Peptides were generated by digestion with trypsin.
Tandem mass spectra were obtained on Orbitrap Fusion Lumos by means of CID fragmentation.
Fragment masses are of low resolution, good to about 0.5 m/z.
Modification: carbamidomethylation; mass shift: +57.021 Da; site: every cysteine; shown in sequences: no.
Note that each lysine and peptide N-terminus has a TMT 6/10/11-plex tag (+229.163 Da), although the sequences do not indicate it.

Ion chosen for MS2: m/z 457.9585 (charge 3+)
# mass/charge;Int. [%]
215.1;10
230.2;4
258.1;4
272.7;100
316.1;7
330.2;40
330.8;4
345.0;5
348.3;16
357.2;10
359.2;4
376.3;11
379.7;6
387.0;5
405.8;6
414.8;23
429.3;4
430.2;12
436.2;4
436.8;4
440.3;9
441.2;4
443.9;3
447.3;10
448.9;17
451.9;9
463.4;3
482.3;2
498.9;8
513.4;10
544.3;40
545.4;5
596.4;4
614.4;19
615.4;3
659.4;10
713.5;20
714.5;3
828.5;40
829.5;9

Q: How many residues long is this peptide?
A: 9 residues.

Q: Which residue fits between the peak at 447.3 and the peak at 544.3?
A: The spacing of 97.0 matches proline (P), whose residue mass is 97.1.

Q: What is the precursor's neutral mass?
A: 1370.854 Da, where the mass equals 3 times (m/z − 1.00728).

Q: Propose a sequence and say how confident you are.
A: GLLTVDPAK (99%)

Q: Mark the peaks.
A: 272.7 y3++, 330.2 y4++, 348.3 b5-H2O++, 357.2 b5++, 359.2 y1-NH3, 376.3 y1, 379.7 y5++, 405.8 b6-H2O++, 414.8 b6++, 429.3 y2-H2O, 430.2 y6++ or y2-NH3, 447.3 y2, 451.9 precursor-H2O+++, 463.4 b7++, 498.9 b8++, 513.4 b3, 544.3 y3, 545.4 y3 13C, 596.4 b4-H2O, 614.4 b4, 615.4 b4 13C, 659.4 y4, 713.5 b5, 714.5 b5 13C, 828.5 b6, 829.5 b6 13C

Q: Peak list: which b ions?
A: b3, b4, b5, b6, b7 and b8.